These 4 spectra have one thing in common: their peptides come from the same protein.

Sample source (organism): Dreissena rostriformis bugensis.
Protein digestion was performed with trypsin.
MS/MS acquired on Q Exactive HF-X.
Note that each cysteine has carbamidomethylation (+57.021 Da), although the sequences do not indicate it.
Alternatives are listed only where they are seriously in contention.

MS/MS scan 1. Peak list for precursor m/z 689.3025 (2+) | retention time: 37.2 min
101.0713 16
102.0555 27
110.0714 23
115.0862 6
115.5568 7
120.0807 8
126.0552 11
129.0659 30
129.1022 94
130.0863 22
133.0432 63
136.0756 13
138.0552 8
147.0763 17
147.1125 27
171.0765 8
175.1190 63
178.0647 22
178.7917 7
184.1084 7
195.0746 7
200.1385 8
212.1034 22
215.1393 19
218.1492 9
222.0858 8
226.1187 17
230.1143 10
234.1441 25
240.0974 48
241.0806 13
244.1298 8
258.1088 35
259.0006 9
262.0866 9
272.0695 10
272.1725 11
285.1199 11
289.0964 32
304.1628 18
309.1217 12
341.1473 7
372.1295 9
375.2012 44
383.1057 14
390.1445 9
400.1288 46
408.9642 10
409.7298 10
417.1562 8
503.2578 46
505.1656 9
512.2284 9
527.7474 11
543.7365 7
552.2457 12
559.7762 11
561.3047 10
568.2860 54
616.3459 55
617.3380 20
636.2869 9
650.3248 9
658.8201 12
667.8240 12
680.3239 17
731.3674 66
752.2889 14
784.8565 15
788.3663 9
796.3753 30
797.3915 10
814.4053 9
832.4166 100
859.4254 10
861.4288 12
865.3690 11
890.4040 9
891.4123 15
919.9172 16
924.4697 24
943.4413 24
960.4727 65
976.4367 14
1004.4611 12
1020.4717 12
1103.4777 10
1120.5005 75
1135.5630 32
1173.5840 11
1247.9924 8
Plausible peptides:
1. EQCQTDLQAER (secure)
Ion assignments: 101.0713 is imm(Q), 102.0555 is a1, 133.0432 is imm(C(cam)), 175.1190 is y1, 230.1143 is a2, 240.0974 is b2-H2O, 241.0806 is b2-NH3, 258.1088 is b2, 289.0964 is int QC, 304.1628 is y2, 375.2012 is y3, 390.1445 is a3, 400.1288 is b3-H2O, 417.1562 is int QCQ, 503.2578 is y4, 552.2457 is y9-NH3++, 616.3459 is y5, 731.3674 is y6, 814.4053 is y7-H2O, 832.4166 is y7, 943.4413 is y8-NH3, 960.4727 is y8, 1103.4777 is y9-NH3, 1120.5005 is y9

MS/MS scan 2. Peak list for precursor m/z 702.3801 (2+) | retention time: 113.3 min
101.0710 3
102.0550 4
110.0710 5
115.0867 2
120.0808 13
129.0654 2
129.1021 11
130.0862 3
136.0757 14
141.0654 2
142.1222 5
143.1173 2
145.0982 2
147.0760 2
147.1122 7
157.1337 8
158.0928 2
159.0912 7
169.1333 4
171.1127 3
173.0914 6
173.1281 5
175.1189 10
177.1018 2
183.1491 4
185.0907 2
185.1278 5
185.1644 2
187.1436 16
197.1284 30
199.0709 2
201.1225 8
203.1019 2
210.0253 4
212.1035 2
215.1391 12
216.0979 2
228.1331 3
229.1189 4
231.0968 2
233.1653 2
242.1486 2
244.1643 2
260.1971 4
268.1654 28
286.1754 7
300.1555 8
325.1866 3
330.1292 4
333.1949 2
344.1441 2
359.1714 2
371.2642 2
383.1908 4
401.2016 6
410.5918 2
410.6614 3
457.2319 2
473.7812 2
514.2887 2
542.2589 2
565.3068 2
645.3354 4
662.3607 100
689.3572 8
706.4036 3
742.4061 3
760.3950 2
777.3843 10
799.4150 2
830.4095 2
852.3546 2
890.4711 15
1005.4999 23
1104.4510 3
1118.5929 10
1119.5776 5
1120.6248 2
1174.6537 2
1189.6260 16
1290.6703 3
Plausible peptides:
1. ITALDLDPNLYR (secure)
Ion assignments: 136.0757 is imm(Y), 145.0982 is int TA-CO, 157.1337 is int AL-CO, 158.0928 is y1-NH3, 173.0914 is int TA, 175.1189 is y1, 185.1278 is int AL, 187.1436 is a2, 197.1284 is b2-H2O, 201.1225 is int LD-CO, 212.1035 is int PN, 215.1391 is b2, 228.1331 is int NL, 229.1189 is int LD, 268.1654 is b3-H2O, 286.1754 is b3, 300.1555 is int ALD, 325.1866 is int PNL, 344.1441 is int DLD, 401.2016 is int TALD, 457.2319 is int LDLD, 514.2887 is b5, 565.3068 is y4, 645.3354 is y5-NH3, 662.3607 is y5, 742.4061 is b7, 777.3843 is y6, 890.4711 is y7, 1005.4999 is y8, 1118.5929 is y9, 1189.6260 is y10, 1290.6703 is y11

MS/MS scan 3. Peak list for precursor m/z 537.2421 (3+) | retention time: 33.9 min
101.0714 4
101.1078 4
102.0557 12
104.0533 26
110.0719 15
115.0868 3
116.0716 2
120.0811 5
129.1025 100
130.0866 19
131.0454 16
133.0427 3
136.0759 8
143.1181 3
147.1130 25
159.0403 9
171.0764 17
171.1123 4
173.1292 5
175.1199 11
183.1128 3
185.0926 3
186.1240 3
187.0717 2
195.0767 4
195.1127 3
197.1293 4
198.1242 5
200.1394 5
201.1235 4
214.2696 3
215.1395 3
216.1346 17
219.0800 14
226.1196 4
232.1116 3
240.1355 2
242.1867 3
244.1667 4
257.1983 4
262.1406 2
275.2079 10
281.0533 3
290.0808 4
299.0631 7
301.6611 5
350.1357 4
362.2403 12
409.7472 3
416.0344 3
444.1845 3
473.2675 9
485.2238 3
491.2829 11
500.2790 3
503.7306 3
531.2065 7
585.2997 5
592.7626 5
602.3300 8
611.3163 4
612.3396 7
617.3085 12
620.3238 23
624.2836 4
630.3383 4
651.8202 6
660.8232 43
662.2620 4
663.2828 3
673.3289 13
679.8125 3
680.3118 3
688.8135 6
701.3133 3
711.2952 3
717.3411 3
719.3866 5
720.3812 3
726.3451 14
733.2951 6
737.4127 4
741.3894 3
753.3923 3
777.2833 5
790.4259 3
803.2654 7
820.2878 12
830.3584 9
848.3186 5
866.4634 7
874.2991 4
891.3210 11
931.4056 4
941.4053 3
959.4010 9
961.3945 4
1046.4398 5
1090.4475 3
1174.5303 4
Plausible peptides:
1. [Carbamyl]-DM[Oxidation]AGRDDAVEESKK (probable)
Ion assignments: 101.1078 is imm(K), 102.0557 is imm(E), 104.0533 is imm(M), 129.1025 is y1-H2O, 130.0866 is y1-NH3, 131.0454 is a1, 147.1130 is y1, 159.0403 is b1, 257.1983 is y2-H2O, 275.2079 is y2, 301.6611 is y5-H2O++, 362.2403 is y3, 444.1845 is int GRDD, 473.2675 is y4-H2O, 491.2829 is y4, 617.3085 is y11++, 620.3238 is y5, 717.3411 is y13-H2O++, 719.3866 is y6, 726.3451 is y13++, 790.4259 is y7, 803.2654 is b7-NH3, 820.2878 is b7, 874.2991 is b8-NH3, 891.3210 is b8

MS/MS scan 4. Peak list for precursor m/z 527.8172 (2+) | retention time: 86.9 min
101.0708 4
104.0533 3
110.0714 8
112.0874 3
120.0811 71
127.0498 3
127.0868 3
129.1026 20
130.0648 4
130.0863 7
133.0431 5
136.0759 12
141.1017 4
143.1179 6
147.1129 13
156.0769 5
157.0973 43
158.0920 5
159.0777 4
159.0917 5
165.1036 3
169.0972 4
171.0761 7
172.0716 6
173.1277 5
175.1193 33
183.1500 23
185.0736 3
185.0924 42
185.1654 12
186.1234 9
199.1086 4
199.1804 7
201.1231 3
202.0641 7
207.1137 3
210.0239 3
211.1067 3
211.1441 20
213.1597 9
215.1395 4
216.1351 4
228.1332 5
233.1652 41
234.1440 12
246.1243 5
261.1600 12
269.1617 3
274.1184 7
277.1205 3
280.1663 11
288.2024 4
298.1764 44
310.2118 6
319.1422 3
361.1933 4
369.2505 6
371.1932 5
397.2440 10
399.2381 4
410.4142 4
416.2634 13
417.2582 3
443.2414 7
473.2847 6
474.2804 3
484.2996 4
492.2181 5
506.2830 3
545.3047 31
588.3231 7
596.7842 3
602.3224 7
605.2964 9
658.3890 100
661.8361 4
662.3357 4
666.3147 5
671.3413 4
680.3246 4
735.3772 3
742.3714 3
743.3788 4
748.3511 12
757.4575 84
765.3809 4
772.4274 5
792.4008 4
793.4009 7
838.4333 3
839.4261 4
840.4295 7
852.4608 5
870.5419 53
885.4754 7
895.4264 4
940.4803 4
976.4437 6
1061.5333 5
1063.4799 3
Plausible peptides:
1. SPLVLEQLR (secure)
Ion assignments: 101.0708 is imm(Q), 112.0874 is imm(R-NH3), 157.0973 is a2, 158.0920 is y1-NH3, 175.1193 is y1, 183.1500 is int PL-CO, 185.0924 is b2, 185.1654 is int LV-CO, 211.1441 is int PL, 213.1597 is int LV, 280.1663 is b3-H2O, 288.2024 is y2, 298.1764 is b3, 310.2118 is int PLV, 369.2505 is a4, 371.1932 is int LEQ, 397.2440 is b4, 399.2381 is y3-NH3, 416.2634 is y3, 484.2996 is y8++, 545.3047 is y4, 658.3890 is y5, 757.4575 is y6, 870.5419 is y7

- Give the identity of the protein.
  Myosin motor domain-containing protein (DPMN_026642, A0A9D4RDQ0, Dreissena polymorpha).